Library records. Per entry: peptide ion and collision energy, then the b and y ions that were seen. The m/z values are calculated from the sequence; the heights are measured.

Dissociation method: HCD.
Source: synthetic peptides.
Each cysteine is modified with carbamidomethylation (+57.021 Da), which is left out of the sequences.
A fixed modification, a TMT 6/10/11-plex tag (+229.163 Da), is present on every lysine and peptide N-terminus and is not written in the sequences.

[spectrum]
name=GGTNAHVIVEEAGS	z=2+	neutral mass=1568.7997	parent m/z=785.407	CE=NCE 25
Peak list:
add_peak(704.3751, 100) b_12++
add_peak(668.8566, 95) b_11++
add_peak(604.3353, 50) b_10++
add_peak(732.8859, 49) b_13++
add_peak(539.8140, 48) b_9++
add_peak(490.2798, 45) b_8++
add_peak(433.7377, 39) b_7++
add_peak(866.4682, 19) b_7+
add_peak(767.3998, 13) b_6+
add_peak(979.5522, 13) b_8+
add_peak(1078.6206, 8) b_9+
add_peak(492.1936, 7) y_5+
add_peak(591.2620, 7) y_6+
add_peak(363.1510, 4) y_4+
add_peak(630.3409, 4) b_5+
add_peak(803.4146, 2) y_8+
add_peak(1207.6632, 2) b_10+
add_peak(559.3038, 1) b_4+

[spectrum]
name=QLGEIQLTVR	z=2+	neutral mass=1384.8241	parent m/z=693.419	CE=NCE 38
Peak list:
add_peak(358.2288, 100) b_1+
add_peak(175.1190, 61) y_1+
add_peak(657.3769, 56) b_4+
add_peak(898.5195, 40) b_6+
add_peak(1028.6099, 33) y_9+
add_peak(770.4610, 27) b_5+
add_peak(471.3128, 21) b_2+
add_peak(729.4617, 20) y_6+
add_peak(915.5258, 20) y_8+
add_peak(1011.6036, 15) b_7+
add_peak(528.3343, 12) b_3+
add_peak(1211.7197, 10) b_9+
add_peak(274.1874, 8) y_2+
add_peak(616.3777, 7) y_5+
add_peak(488.3191, 5) y_4+
add_peak(1112.6512, 5) b_8+

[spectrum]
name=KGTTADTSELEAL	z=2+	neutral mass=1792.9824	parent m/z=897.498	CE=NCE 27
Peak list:
add_peak(796.4326, 100) b_11++
add_peak(831.9512, 64) b_12++
add_peak(731.9113, 40) b_10++
add_peak(675.3693, 36) b_9++
add_peak(516.8081, 16) b_6++
add_peak(610.8480, 4) b_8++
add_peak(1032.6090, 3) b_6+
add_peak(567.3320, 2) b_7++
add_peak(587.4281, 2) b_1+
add_peak(1349.7313, 2) b_9+
add_peak(132.1019, 1) y_1+
add_peak(203.1390, 1) y_2+
add_peak(332.1816, 1) y_3+
add_peak(1133.6566, 1) b_7+
add_peak(1220.6887, 1) b_8+
add_peak(1462.8153, 1) b_10+

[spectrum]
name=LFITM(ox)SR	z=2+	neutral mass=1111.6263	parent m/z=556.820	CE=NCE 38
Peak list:
add_peak(343.2543, 100) b_1+
add_peak(490.3227, 97) b_2+
add_peak(175.1190, 87) y_1+
add_peak(603.4067, 62) b_3+
add_peak(704.4544, 46) b_4+
add_peak(262.1510, 34) y_2+
add_peak(770.3865, 9) y_6+
add_peak(510.2341, 5) y_4+
add_peak(851.4898, 5) b_5+
add_peak(623.3181, 4) y_5+
add_peak(938.5219, 3) b_6+
add_peak(409.1864, 1) y_3+

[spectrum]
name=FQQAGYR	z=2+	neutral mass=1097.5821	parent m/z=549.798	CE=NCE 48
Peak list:
add_peak(175.1190, 100) y_1+
add_peak(505.2972, 64) b_2+
add_peak(377.2386, 56) b_1+
add_peak(633.3558, 42) b_3+
add_peak(761.4144, 18) b_5+
add_peak(466.2408, 14) y_4+
add_peak(704.3929, 14) b_4+
add_peak(395.2037, 10) y_3+
add_peak(722.3580, 10) y_6+
add_peak(594.2994, 9) y_5+
add_peak(338.1823, 6) y_2+

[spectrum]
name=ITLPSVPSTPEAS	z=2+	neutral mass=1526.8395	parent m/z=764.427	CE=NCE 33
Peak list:
add_peak(840.5392, 100) b_6+
add_peak(403.1823, 84) y_4+
add_peak(557.3860, 63) b_3+
add_peak(741.4708, 37) b_5+
add_peak(688.3148, 27) y_7+
add_peak(1125.6716, 25) b_9+
add_peak(444.3019, 16) b_2+
add_peak(343.2543, 11) b_1+
add_peak(504.2300, 8) y_5+
add_peak(1024.6240, 7) b_8+
add_peak(306.1296, 4) y_3+
add_peak(654.4388, 3) b_4+
add_peak(106.0499, 2) y_1+
add_peak(177.0870, 2) y_2+

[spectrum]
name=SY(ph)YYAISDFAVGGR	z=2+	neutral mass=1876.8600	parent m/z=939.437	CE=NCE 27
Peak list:
add_peak(606.3358, 100) y_6+
add_peak(1272.5387, 56) b_8+
add_peak(1070.4797, 35) b_6+
add_peak(808.3948, 33) y_8+
add_peak(289.1619, 26) y_3+
add_peak(921.4789, 24) y_9+
add_peak(957.3957, 19) b_5+
add_peak(175.1190, 14) y_1+
add_peak(886.3586, 14) b_4+
add_peak(992.5160, 14) y_10+
add_peak(388.2303, 12) y_4+
add_peak(459.2674, 12) y_5+
add_peak(317.2022, 11) b_1+
add_peak(721.3628, 10) y_7+
add_peak(723.2952, 10) b_3+
add_peak(560.2319, 9) b_2+
add_peak(1490.6443, 9) b_10+
add_peak(1155.5793, 8) y_11+
add_peak(1589.7126, 8) b_11+
add_peak(1318.6426, 7) y_12+
add_peak(1419.6071, 5) b_9+

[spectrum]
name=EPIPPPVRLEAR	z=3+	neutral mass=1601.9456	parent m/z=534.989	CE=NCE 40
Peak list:
add_peak(569.3496, 100) b_3+
add_peak(517.8089, 81) y_9++
add_peak(359.2128, 65) b_1+
add_peak(456.2656, 47) b_2+
add_peak(246.1561, 41) y_2+
add_peak(175.1190, 35) y_1+
add_peak(622.8773, 28) y_11++
add_peak(1034.6106, 24) y_9+
add_peak(469.2825, 18) y_8++
add_peak(679.4057, 11) b_10++
add_peak(937.5578, 11) y_8+
add_peak(488.2827, 10) y_4+
add_peak(840.5050, 7) y_7+
add_peak(860.5079, 6) b_6+
add_peak(420.7561, 5) y_7++
add_peak(558.3423, 5) b_8++
add_peak(763.4551, 4) b_5+
add_peak(574.3510, 3) y_10++
add_peak(666.4024, 3) b_4+
add_peak(714.9243, 3) b_11++
add_peak(375.1987, 2) y_3+
add_peak(644.3839, 2) y_5+
add_peak(322.6956, 1) y_5++
add_peak(614.8844, 1) b_9++
add_peak(743.4523, 1) y_6+
add_peak(1244.7473, 1) y_11+

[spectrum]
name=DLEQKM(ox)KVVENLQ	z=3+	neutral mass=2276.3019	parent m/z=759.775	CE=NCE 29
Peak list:
add_peak(345.1971, 100) b_1+
add_peak(147.0764, 50) y_1+
add_peak(587.3238, 50) b_3+
add_peak(536.8238, 25) b_5++
add_peak(1009.5816, 25) b_11++

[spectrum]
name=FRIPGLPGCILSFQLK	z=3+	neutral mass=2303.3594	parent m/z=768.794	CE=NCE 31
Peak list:
add_peak(727.4312, 100) b_11++
add_peak(851.5188, 88) y_5+
add_peak(670.8892, 81) b_10++
add_peak(770.9472, 58) b_12++
add_peak(614.3471, 55) b_9++
add_peak(489.3598, 52) y_2+
add_peak(376.2757, 50) y_1+
add_peak(617.4184, 47) y_3+
add_peak(964.6029, 45) y_6+
add_peak(764.4868, 42) y_4+
add_peak(908.5107, 38) b_14++
add_peak(913.5821, 28) b_6+
add_peak(696.3995, 23) y_10++
add_peak(844.4814, 17) b_13++
add_peak(965.0527, 17) b_15++
add_peak(457.2947, 12) b_6++
add_peak(1077.6869, 8) y_7+
add_peak(1340.7710, 8) b_10+
add_peak(505.8211, 7) b_7++
add_peak(534.3318, 6) b_8++
add_peak(829.9787, 6) y_13++
add_peak(1227.6870, 6) b_9+
add_peak(1391.7919, 6) y_10+
add_peak(1453.8551, 6) b_11+
add_peak(309.2128, 5) y_3++
add_peak(382.7470, 5) y_4++
add_peak(646.4238, 5) b_3+
add_peak(1067.6564, 4) b_8+
add_peak(1294.7390, 4) y_9+
add_peak(267.1735, 3) b_2++
add_peak(482.8051, 3) y_6++
add_peak(533.3397, 3) b_2+
add_peak(800.4980, 3) b_5+
add_peak(1540.8871, 3) b_12+
add_peak(323.7155, 2) b_3++
add_peak(400.7527, 2) b_5++
add_peak(426.2631, 2) y_5++
add_peak(1237.7177, 2) y_8+
add_peak(1687.9556, 2) b_13+
add_peak(1658.9501, 1) y_13+

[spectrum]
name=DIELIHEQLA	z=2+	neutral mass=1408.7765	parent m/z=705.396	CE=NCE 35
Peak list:
add_peak(813.4919, 100) b_5+
add_peak(700.4079, 81) b_4+
add_peak(540.3004, 69) b_7++
add_peak(475.7791, 62) b_6++
add_peak(604.3297, 59) b_8++
add_peak(587.3238, 41) b_3+
add_peak(345.1971, 8) b_1+
add_peak(597.2991, 8) y_5+
add_peak(660.8717, 7) b_9++
add_peak(950.5508, 7) b_6+
add_peak(458.2812, 6) b_2+
add_peak(203.1390, 5) y_2+
add_peak(1079.5934, 3) b_7+
add_peak(331.1976, 2) y_3+